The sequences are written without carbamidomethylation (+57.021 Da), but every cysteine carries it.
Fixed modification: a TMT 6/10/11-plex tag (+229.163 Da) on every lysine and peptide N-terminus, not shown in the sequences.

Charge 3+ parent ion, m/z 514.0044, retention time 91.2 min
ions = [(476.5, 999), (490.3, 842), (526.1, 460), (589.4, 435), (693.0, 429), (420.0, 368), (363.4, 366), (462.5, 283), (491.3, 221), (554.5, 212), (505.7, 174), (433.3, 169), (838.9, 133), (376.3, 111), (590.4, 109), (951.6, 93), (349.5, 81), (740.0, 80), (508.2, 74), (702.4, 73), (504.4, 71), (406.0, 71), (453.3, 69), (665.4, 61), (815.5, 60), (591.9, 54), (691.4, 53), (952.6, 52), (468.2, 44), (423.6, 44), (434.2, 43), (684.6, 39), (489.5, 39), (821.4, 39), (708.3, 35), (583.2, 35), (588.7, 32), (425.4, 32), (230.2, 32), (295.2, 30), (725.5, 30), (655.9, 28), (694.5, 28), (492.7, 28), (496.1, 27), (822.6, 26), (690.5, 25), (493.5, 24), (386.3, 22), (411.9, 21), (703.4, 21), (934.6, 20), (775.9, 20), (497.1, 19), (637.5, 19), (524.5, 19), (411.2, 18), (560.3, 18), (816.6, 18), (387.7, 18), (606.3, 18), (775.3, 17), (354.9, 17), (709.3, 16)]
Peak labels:
295.2 → y4 2+
363.4 → b4 2+
376.3 → y1
386.3 → b1
420.0 → b5 2+
433.3 → y2
434.2 → y2 isotope
476.5 → b6 2+
490.3 → y3
491.3 → y3 isotope
526.1 → b7 2+
554.5 → b8 2+
589.4 → y4
590.4 → y4 isotope
702.4 → y5
703.4 → y5 isotope
725.5 → b4
815.5 → y6
816.6 → y6 isotope
934.6 → b6-NH3
951.6 → b6
952.6 → b6 isotope
First choice: RPLEIIVGGK, probability 0.99
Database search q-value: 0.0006; From protein: RNA helicase (PAPYR_739, A0ABQ8UYT1); Location: 507-516; Organism: Paratrimastix pyriformis; Neutral mass: 1538.991 Da; Residues whose order the peaks leave open: P2-E4

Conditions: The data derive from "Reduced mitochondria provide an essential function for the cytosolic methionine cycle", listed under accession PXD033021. The sample comes from Paratrimastix pyriformis. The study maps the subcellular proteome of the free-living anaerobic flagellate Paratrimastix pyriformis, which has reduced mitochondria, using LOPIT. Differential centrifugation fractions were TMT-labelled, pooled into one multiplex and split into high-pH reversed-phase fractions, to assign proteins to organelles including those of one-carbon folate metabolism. Sample details: material: cells; tmt channels: differential centrifugation subcellular fractions (LOPIT). Digest: trypsin. Measured on Orbitrap Fusion (CID). Fragment m/z values are accurate only to about 0.5.